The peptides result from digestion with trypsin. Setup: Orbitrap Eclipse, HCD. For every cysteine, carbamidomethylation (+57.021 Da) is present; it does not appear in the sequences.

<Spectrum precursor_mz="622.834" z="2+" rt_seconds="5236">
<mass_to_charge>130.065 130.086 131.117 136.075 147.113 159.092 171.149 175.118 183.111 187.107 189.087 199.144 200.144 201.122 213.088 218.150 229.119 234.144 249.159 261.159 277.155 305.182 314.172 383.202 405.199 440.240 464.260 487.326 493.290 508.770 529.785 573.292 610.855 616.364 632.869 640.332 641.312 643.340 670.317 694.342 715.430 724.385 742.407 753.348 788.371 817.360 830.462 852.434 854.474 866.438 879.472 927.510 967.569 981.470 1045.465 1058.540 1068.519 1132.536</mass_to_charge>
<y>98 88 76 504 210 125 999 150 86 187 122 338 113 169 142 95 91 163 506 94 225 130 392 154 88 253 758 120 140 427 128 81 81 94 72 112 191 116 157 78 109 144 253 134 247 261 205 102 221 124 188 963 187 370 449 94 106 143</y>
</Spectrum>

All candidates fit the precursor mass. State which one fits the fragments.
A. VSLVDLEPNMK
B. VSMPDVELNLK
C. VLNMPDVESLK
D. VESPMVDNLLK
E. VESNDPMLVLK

The peptide is VSMPDVELNLK (B).

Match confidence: 0.90
Identified fragments: {"130.086": "y1-NH3", "147.113": "y1", "187.107": "b2", "464.260": "y8++", "487.326": "y4", "529.785": "y9++", "573.292": "y10++", "616.364": "y5", "715.430": "y6", "830.462": "y7", "927.510": "y8", "1058.540": "y9"}